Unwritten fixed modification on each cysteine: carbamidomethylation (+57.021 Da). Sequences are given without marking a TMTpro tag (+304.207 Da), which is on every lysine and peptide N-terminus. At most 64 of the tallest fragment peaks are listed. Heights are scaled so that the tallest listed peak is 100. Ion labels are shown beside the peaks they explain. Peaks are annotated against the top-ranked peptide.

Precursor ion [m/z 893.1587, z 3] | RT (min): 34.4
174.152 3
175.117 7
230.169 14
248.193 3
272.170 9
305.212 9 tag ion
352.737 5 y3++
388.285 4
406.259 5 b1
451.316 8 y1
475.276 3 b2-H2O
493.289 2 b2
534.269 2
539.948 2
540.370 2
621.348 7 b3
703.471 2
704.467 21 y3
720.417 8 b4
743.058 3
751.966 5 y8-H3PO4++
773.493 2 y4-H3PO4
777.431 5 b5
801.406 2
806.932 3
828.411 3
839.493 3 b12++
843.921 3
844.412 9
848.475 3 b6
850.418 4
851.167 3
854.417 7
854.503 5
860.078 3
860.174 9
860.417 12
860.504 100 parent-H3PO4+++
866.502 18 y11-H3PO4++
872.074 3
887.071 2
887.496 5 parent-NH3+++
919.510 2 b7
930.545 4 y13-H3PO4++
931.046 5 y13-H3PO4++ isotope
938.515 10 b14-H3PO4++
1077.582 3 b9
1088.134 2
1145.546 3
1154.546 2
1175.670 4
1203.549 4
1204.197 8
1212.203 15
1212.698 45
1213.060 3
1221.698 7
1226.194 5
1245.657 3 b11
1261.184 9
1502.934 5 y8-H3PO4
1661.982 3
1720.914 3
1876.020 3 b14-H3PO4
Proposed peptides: {"TSQVGAASAPAKES(ph)PRK": "almost certain"}
Modified residues: phosphorylation on S14
Elemental formula: C94[13C]21H197N26[15N]6O37P
Error: -8.9 ppm
Bonds covered: 12 of 16
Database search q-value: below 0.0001
Protein match: Treacle protein (TCOF1, Q13428)
Residues: 368-384
Taxon: Homo sapiens
Measured neutral mass: 2676.454 Da

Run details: Species listed for the study: Homo sapiens and Bos taurus. Sample details: strain: Expi293; material: cell line tryptic peptides; treatment: pooled quench conditions; extract: phosphopeptide enriched (Zr IMAC); pooled channels: Tris, hydroxylamine, methylamine quench. Proteolysis: trypsin. Instrument: Orbitrap Ascend; fragmentation: HCD.